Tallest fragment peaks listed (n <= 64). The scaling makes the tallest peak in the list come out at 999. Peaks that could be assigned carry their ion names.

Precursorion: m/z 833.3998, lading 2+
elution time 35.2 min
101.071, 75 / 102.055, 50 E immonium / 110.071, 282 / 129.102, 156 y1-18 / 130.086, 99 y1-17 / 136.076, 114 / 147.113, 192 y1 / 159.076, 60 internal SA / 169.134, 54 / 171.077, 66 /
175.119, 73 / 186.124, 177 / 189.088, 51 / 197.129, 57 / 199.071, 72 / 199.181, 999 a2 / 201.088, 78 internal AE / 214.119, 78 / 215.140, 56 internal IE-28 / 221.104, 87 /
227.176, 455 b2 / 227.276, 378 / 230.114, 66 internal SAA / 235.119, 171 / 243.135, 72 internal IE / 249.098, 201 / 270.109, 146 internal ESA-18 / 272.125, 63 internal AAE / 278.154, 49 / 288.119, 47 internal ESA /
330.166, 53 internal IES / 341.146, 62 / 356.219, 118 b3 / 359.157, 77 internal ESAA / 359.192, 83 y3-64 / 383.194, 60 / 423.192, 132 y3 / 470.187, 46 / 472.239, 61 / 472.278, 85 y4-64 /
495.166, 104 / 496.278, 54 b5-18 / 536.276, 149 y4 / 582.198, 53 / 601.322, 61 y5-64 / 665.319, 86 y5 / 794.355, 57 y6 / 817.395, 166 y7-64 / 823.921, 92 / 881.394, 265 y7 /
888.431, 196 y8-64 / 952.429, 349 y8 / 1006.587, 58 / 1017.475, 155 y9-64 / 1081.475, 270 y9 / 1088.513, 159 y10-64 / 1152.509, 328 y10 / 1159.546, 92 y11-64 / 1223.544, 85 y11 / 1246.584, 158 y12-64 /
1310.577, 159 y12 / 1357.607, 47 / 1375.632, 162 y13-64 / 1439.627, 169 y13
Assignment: LIESAAEASEELM[Oxidation]EK [almost certain]
Formula: C69H116N16O29S | Calculated monoisotopic mass: 1664.7815 Da | Explained intensity: 71% | Backbone bonds with an ion: 12 of 14 | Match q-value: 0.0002 | Precursor neutral mass: 1664.785 Da | Order taken from the database: M13-E14

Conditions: The proteins underwent trypsin digestion. Fragmentation: HCD.